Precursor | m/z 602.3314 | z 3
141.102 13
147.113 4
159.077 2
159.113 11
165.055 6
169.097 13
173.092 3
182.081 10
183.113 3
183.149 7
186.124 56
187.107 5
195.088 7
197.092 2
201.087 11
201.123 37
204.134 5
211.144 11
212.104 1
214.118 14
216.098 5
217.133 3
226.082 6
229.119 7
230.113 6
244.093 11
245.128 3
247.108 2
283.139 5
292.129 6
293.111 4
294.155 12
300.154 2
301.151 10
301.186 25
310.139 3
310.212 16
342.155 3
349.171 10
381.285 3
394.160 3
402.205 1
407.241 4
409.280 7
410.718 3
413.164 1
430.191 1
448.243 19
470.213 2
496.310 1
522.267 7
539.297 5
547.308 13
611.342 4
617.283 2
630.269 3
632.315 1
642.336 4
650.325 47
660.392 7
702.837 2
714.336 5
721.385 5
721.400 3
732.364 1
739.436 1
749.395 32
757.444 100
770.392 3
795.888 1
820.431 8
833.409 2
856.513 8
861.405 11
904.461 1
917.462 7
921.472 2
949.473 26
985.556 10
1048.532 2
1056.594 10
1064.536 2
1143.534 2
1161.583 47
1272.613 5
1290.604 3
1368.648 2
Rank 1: GHVIDQVAEVPLVVSDK (99%)
Calculated monoisotopic mass: 1803.9731 Da
Precursor mass error: -0.4 ppm
Explained intensity: 61%
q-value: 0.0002
Protein: Large ribosomal subunit protein uL4 (rpl-4, O02056)
Residues the ladder does not order: G1-H2, S15-D16
Marked peaks: 147.113 [y1], 159.113 [internal VS-CO], 169.097 [internal VS-H2O], 173.092 [internal AE-CO], 183.149 [internal PL-CO], 187.107 [internal VS], 195.088 [b2], 201.087 [internal AE], 201.123 [internal ID-CO], 211.144 [internal PL], 216.098 [internal DQ-CO], 229.119 [internal ID], 244.093 [internal DQ], 294.155 [b3], 300.154 [internal VAE], 310.212 [internal VPL], 349.171 [y3], 402.205 [b8-NH3(2+)], 407.241 [b4], 409.280 [internal VPLV], 410.718 [b8(2+)], 448.243 [y4], 496.310 [internal PLVVS], 522.267 [b5], 547.308 [y5], 611.342 [internal PLVVSD], 632.315 [b6-H2O], 650.325 [b6], 660.392 [y6], 721.400 [a7], 732.364 [b7-NH3], 739.436 [y7-H2O], 749.395 [b7], 757.444 [y7], 820.431 [b8], 856.513 [y8], 949.473 [b9], 985.556 [y9], 1048.532 [b10], 1056.594 [y10]

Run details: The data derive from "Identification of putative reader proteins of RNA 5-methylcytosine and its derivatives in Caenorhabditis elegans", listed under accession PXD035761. Material from Caenorhabditis elegans was analysed. The sample: material: whole worm lysate, RNA bait pulldown; time: gravid adult; medium: NGM plates with E. coli HB101. Protein digestion was performed with trypsin. MS instrument: Q Exactive. Fragment m/z values are singly charged equivalents where a charge could be assigned, and as recorded otherwise.